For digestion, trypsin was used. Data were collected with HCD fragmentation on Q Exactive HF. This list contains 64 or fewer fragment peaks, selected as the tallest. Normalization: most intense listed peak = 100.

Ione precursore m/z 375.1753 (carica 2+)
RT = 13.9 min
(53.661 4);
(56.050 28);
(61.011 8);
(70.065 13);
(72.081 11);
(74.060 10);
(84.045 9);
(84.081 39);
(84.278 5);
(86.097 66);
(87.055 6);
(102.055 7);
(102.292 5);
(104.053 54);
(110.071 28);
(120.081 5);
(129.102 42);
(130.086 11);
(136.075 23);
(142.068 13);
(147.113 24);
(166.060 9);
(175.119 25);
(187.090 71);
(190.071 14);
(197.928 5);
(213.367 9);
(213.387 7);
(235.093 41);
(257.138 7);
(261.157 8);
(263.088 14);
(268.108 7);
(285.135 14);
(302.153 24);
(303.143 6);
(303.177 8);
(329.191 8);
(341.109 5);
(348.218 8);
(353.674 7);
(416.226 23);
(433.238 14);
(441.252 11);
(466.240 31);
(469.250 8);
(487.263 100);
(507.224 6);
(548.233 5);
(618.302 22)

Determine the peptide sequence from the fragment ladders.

With a charge of 2+, the precursor at m/z 375.1753 amounts to 748.336 Da as a neutral molecule.

For the y series, read from the C-terminus and start from water plus a proton (19.018):
y1 175.119: +156.101 = R
y3 329.191: +154.072 = a gap that may be G + P (this step gives no order)
y4 416.226: +87.035 = S
y5 487.263: +71.037 = A
y6 618.302: +131.039 = M
Beyond the last y ion, up to the whole peptide (MH+): 131.04 = M

That gives MMAS[154.072 Da]R; these steps do not settle the rest.

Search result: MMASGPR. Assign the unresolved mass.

154.072 Da is GP, whose residues add up to 154.074.
Its calculated mass is 748.336 Da, and the precursor gives 748.336.

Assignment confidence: 99%
Peak annotations:
175.12	y1
329.19	y3
416.23	y4
487.26	y5
618.30	y6
263.09	b2
469.25	y5-H2O
235.09	a2
70.07	imm P
104.05	imm M